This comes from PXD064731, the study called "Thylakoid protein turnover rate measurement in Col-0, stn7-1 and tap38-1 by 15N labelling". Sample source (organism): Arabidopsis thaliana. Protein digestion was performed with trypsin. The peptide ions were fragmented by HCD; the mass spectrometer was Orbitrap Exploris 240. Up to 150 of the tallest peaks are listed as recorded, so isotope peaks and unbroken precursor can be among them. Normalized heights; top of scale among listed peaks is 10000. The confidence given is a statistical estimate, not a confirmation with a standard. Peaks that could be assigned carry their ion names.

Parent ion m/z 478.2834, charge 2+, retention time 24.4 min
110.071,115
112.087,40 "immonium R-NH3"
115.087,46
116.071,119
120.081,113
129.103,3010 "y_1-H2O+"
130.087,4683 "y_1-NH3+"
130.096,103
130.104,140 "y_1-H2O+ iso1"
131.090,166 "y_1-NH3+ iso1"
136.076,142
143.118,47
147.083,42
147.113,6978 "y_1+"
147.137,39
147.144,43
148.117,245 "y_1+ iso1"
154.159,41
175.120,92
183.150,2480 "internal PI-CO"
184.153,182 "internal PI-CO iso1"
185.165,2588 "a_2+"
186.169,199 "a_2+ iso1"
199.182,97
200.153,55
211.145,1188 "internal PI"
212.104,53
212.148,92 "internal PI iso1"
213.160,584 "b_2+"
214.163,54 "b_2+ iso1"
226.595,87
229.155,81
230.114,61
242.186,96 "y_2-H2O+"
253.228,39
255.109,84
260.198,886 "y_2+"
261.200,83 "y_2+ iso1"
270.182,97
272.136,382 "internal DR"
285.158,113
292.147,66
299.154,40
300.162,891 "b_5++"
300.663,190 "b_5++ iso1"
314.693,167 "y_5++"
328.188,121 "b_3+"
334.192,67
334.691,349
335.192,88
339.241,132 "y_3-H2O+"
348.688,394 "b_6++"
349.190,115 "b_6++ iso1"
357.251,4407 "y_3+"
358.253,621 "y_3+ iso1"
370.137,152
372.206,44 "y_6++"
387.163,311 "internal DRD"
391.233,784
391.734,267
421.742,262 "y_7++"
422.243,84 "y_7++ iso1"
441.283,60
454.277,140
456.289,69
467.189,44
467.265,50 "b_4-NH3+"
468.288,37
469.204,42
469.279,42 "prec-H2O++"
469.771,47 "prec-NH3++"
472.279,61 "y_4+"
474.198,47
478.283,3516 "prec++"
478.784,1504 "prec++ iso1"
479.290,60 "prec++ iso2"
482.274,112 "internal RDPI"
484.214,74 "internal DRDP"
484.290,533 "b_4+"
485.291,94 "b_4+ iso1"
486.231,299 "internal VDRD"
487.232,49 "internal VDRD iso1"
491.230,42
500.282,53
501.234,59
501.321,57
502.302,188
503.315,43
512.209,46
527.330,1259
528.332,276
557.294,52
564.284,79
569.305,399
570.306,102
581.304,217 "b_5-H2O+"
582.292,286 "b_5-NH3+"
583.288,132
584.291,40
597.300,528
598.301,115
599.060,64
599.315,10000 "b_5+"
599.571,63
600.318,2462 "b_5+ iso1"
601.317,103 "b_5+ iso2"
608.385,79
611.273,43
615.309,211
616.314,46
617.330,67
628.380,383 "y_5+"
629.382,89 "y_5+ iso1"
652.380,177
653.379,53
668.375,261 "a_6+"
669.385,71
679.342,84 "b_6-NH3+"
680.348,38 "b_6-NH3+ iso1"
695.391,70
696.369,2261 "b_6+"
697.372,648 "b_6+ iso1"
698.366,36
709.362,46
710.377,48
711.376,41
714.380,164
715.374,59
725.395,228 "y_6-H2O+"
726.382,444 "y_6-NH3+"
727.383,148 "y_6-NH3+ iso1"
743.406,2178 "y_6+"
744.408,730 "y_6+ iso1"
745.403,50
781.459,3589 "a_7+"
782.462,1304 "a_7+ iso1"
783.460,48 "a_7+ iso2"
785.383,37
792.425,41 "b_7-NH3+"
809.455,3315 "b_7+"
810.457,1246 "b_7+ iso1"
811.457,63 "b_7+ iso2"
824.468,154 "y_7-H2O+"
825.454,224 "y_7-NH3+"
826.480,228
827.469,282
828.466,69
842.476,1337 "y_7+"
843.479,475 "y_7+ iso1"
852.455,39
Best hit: LVDRDPIK
ID confidence: 99%
Modified residues: none
Elemental formula: C42H74N12O13
Calculated monoisotopic mass: 954.5498 Da
Mass error: +2.5 ppm
Backbone bonds with an ion: 7 of 7
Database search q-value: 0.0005
Protein match: Photosystem I P700 chlorophyll a apoprotein A1 (psaA, P56766)
Position in protein: 13-20
Taxon: Arabidopsis thaliana
Observed mass: 954.552 Da
Termini: one end was not made by the enzyme
Residues whose order the peaks leave open: none